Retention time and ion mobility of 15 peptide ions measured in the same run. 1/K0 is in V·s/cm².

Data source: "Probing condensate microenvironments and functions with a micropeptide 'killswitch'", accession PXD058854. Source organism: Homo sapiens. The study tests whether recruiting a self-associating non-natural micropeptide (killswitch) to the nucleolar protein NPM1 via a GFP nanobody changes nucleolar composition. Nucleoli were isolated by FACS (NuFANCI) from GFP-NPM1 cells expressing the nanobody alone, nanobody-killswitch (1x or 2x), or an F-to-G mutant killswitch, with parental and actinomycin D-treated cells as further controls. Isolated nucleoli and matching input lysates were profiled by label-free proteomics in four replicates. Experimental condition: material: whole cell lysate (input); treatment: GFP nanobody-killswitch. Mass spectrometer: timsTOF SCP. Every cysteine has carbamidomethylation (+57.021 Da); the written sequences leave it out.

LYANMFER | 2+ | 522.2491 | 32.0 min | 0.857
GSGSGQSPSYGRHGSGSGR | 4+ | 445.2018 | 10.5 min | 0.777
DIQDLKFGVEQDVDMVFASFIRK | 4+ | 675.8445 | 62.9 min | 0.912
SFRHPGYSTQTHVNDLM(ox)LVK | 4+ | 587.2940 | 26.5 min | 0.913
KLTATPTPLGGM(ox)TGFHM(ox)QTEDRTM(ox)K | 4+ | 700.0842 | 35.2 min | 0.953
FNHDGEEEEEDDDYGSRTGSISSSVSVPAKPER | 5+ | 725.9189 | 24.7 min | 0.971
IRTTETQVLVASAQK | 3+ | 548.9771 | 23.4 min | 0.851
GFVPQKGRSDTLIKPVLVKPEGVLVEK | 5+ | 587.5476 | 37.4 min | 0.932
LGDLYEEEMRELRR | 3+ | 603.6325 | 33.6 min | 0.830
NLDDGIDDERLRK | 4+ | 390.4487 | 19.7 min | 0.678
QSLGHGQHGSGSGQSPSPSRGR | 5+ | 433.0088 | 10.6 min | 0.820
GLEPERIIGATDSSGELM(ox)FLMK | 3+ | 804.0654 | 49.9 min | 0.946
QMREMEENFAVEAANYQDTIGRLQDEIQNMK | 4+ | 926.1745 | 55.3 min | 0.938
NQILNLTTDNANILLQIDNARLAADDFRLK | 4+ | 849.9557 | 58.3 min | 1.053
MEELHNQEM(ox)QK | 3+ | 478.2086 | 13.8 min | 0.784